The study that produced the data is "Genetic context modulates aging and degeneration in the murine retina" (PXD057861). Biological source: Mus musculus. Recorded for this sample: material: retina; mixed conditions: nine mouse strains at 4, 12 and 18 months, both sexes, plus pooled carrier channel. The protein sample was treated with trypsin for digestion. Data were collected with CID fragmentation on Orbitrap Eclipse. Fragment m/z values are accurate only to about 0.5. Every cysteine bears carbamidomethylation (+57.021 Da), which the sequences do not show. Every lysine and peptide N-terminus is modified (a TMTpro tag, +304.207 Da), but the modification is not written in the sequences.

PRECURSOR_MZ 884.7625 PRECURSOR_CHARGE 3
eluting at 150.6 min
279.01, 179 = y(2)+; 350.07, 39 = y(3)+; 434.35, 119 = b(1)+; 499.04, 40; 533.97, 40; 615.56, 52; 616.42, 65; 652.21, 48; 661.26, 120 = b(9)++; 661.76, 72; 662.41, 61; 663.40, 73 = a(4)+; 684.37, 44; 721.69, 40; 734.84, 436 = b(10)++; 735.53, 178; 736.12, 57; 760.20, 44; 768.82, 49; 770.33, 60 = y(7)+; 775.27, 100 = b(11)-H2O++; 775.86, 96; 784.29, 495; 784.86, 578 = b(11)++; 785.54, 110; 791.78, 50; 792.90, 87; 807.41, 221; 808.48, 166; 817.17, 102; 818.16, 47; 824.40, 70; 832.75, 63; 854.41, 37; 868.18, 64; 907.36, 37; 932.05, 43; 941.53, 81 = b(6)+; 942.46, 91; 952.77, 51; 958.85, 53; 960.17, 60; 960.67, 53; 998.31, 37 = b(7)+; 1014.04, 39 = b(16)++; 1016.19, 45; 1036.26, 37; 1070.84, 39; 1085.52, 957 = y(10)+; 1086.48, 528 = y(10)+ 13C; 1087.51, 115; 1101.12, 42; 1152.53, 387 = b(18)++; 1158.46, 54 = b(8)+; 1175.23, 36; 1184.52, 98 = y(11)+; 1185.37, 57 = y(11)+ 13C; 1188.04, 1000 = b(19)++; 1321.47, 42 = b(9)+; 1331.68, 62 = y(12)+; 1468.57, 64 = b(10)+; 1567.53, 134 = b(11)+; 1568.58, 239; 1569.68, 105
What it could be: {"EVGTSYGCYFVPAFSGLYAPY": "99%"}
Modifications: only the fixed ones
Molecular formula: C120[13C]7H175N23[15N]2O35S
Calculated monoisotopic mass: 2651.2579 Da
Error: +2.9 ppm
Explained intensity: 60%
Backbone bonds with an ion: 11 of 20
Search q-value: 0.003
Specificity: one end was not made by the enzyme